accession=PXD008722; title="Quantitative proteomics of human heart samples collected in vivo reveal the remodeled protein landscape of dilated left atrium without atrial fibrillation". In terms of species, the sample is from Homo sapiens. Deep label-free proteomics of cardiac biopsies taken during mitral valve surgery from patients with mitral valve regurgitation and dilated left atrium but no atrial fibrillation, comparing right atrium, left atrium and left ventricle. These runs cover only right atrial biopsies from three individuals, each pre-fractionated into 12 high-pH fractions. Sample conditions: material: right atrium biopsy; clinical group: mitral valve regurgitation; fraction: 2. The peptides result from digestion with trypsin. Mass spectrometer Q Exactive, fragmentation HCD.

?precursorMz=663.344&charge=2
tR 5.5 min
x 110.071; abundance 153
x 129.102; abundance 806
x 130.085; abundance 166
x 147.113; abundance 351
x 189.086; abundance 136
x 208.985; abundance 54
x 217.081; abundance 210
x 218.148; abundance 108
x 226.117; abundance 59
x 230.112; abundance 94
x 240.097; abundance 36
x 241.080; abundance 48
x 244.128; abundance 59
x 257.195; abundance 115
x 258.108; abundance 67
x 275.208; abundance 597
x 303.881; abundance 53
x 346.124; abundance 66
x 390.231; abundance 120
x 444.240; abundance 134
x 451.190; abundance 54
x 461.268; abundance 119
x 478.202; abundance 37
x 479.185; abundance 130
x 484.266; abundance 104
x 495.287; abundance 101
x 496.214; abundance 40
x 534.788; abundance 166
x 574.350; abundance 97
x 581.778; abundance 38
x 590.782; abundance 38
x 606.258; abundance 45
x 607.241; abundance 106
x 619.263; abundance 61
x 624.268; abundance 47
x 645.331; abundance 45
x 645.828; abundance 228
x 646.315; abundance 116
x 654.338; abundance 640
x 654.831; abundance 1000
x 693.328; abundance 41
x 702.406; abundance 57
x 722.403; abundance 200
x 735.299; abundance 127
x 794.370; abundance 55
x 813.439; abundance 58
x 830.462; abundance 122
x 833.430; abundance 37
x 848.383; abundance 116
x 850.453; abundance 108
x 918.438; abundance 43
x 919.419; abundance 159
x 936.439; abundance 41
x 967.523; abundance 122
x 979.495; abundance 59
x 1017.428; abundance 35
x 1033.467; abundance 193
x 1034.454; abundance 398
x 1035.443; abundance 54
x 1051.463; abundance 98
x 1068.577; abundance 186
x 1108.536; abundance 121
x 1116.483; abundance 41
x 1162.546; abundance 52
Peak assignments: [(147.113, "y1"), (275.208, "y2"), (390.231, "y3"), (461.268, "y4"), (574.350, "y5"), (702.406, "y6"), (830.462, "y7"), (967.523, "y8"), (484.266, "y8 2+"), (1068.577, "y9"), (534.788, "y9 2+"), (258.108, "b2"), (496.214, "b4"), (624.268, "b5"), (936.439, "b8"), (1051.463, "b9"), (129.102, "y1-H2O"), (130.085, "y1-NH3"), (257.195, "y2-H2O"), (444.240, "y4-NH3"), (813.439, "y7-NH3"), (240.097, "b2-H2O"), (241.080, "b2-NH3"), (478.202, "b4-H2O"), (479.185, "b4-NH3"), (606.258, "b5-H2O"), (607.241, "b5-NH3"), (735.299, "b6-NH3"), (848.383, "b7-NH3"), (918.438, "b8-H2O"), (919.419, "b8-NH3"), (1033.467, "b9-H2O"), (1034.454, "b9-NH3"), (1162.546, "b10-NH3"), (581.778, "b10-NH3 2+"), (230.112, "a2"), (654.338, "prec-H2O 2+"), (654.831, "prec-NH3 2+"), (244.128, "internal DK"), (110.071, "immonium H")]
Hits:
1) QETHQQLADKK - 0.99
Chemical formula: C55H92N18O20; Share of listed intensity explained: 77%; Bonds covered: 9 of 10; Protein: Small ribosomal subunit protein uS5m (MRPS5, P82675); Organism: Homo sapiens; Neutral mass: 1324.673 Da; Order not shown by the fragments: Q1-E2